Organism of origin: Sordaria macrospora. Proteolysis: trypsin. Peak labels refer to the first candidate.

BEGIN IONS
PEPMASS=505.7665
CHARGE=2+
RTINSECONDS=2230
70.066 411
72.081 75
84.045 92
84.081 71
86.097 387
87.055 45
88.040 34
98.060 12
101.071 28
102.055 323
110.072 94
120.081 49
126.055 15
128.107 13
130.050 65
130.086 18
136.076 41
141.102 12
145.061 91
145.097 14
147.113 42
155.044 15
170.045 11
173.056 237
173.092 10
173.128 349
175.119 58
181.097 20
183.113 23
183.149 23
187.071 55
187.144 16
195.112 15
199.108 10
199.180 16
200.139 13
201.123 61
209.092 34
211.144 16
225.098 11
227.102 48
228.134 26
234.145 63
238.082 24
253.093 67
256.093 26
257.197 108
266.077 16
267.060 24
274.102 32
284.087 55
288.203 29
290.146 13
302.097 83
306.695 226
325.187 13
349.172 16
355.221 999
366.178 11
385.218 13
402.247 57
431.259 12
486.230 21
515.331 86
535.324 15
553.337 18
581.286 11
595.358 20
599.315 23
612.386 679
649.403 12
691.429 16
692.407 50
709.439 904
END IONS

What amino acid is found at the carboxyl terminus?
Arginine, i.e. R.

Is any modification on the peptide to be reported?
Yes, it carries deamidation on N1.

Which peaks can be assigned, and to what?
y1 at 175.119 | y2 at 288.203 | y3 at 402.247 | y4 at 515.331 | y5 at 612.386 | y5²⁺ at 306.695 | y6 at 709.439 | y6²⁺ at 355.221 | b2 at 173.056 | b3 at 302.097 | y3-NH3 at 385.218 | y5-NH3 at 595.358 | y6-NH3 at 692.407 | b2-H2O at 155.044 | b3-H2O at 284.087 | a1 at 88.040 | a2 at 145.061 | a3 at 274.102 | PL-CO internal at 183.149 | GE internal at 187.071 | PP internal at 195.112 | EP-CO internal at 199.108 | LN-CO internal at 200.139 | EP-H2O internal at 209.092 | PL internal at 211.144 | EP internal at 227.102 | LN internal at 228.134 | PLN internal at 325.187 | PPLNI internal at 535.324 | imm(P) at 70.066 | imm(E-H2O) at 84.045 | imm(L/I) at 86.097 | imm(N) at 87.055 | imm(E) at 102.055

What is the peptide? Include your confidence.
{"N(+0.98)GEPPLNIR": "99%"}

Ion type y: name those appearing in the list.
y1, y2, y3, y4, y5 and y6.

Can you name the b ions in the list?
b2 and b3.

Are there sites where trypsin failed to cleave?
No site was missed.